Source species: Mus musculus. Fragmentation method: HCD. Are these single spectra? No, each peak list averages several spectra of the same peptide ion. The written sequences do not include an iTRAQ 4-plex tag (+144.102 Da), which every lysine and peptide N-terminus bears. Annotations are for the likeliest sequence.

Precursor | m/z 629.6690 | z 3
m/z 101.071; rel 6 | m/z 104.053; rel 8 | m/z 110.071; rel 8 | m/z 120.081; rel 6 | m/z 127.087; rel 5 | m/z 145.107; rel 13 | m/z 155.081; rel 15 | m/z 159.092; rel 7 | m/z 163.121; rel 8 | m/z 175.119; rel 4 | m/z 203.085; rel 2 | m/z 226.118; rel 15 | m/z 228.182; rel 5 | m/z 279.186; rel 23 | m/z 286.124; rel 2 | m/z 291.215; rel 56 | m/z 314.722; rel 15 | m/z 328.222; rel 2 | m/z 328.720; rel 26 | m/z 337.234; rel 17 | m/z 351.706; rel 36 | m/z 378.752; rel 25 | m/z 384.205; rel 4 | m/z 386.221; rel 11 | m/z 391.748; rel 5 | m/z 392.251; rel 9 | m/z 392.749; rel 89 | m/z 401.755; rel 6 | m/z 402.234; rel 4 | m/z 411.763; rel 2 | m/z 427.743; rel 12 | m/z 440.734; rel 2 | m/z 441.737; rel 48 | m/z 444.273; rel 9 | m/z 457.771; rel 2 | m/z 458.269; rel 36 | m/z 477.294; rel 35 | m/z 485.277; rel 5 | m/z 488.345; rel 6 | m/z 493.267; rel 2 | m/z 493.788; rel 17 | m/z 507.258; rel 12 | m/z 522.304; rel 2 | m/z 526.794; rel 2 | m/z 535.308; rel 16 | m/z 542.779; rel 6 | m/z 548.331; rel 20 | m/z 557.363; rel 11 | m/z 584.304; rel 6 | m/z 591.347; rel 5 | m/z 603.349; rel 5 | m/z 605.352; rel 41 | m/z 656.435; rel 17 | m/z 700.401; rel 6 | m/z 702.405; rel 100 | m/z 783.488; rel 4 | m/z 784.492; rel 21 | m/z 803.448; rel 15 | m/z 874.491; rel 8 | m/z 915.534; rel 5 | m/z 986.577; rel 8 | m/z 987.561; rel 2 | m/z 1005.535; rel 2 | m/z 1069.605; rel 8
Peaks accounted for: 291.215 [y1], 477.294 [y2], 548.331 [y3], 605.352 [y4], 702.405 [y5], 351.706 [y5++], 803.448 [y6], 402.234 [y6++], 874.491 [y7], 1005.535 [y8], 488.345 [b2], 441.737 [b5++], 507.258 [b6++], 542.779 [b7++], 557.363 [b3-H3PO4], 279.186 [b3-H3PO4++], 656.435 [b4-H3PO4], 328.720 [b4-H3PO4++], 784.492 [b5-H3PO4], 392.749 [b5-H3PO4++], 915.534 [b6-H3PO4], 458.269 [b6-H3PO4++], 986.577 [b7-H3PO4], 493.788 [b7-H3PO4++], 127.087 [int. PG-CO], 155.081 [int. PG], 203.085 [int. MA], 226.118 [int. PGA], 101.071 [Q immonium], 104.053 [M immonium], 159.092 [W immonium], 145.107 [whole tag]
Hits:
1. KAS[Phospho]VQMATPGAWK: 99%
PTMs: phosphorylation on S3
Molecular formula: C73[13C]9H136N20[15N]3O23PS
Calculated mass: 1885.9851 Da
Matched intensity: 76%
Bonds covered: 9 of 12
From protein: Supervillin (Svil, Q8K4L3)
Position in protein: 1029-1041
Species: Mus musculus
Order not shown by the fragments: K1-A2, S3-Q5